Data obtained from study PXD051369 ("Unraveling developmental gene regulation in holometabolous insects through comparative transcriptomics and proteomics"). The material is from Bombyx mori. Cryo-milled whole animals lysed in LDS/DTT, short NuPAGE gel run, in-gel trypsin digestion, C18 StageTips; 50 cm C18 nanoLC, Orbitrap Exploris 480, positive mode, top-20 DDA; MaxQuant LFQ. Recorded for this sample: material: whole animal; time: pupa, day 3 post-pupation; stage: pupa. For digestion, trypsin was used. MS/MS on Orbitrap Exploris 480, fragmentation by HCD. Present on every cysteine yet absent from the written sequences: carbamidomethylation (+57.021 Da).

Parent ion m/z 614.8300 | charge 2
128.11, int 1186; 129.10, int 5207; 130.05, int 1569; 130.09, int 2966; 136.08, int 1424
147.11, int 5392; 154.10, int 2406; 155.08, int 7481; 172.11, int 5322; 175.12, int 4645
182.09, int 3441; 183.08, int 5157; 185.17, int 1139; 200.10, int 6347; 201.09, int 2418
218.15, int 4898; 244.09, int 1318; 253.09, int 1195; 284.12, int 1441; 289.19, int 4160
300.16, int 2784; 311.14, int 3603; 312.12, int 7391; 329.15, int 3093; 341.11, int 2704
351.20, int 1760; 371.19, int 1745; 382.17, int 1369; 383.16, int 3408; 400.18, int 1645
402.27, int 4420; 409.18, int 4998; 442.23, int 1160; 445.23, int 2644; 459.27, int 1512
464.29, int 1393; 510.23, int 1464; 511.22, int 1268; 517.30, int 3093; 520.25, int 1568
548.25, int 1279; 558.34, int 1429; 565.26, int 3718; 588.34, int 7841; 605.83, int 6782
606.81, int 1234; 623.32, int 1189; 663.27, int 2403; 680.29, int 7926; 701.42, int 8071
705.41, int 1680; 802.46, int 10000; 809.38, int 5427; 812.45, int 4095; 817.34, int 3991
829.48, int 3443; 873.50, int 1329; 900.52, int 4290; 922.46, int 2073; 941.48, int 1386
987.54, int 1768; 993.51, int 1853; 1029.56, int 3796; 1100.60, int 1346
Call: QAEAQLADLAAK
Assignment confidence: very high
Other possibilities: none
PTMs: none
Formula: C52H89N15O19
Bonds covered: 11 of 11
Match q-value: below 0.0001
Neutral mass: 1227.645 Da
Residues whose order the peaks leave open: none
What each peak is: y7 = 701.42 | y6 = 588.34 | b3-NH3 = 312.12 | prec-H2O 2+ = 605.83 | b2 = 200.10 | b8-H2O = 809.38 | y1 = 147.11 | a2 = 172.11 | y1-H2O = 129.10 | b2-NH3 = 183.08 | y2 = 218.15 | y4 = 402.27 | y9 = 900.52 | y3 = 289.19 | y8-NH3 = 812.45 | y10 = 1029.56 | b3-H2O = 311.14 | y8 = 829.48 | b2-H2O = 182.09 | b4-NH3 = 383.16 | b3 = 329.15 | y5 = 517.30 | y1-NH3 = 130.09 | internal LAD = 300.16 | internal AE = 201.09 | b9-H2O = 922.46 | b10-H2O = 993.51 | internal ADLA = 371.19 | b4 = 400.18 | b5-H2O = 510.23 | b4-H2O = 382.17 | y11 = 1100.60 | b5-NH3 = 511.22 | b6-H2O = 623.32 | internal EAQL = 442.23
Likely interfering peptide: QDNAPFVANVR/2 at m/z 615.82, with y1 = 175.12 | b2 = 244.09 | y4 = 459.27 | y5 = 558.34 | y6 = 705.41 | y7 = 802.46 | y8 = 873.50 | y9 = 987.54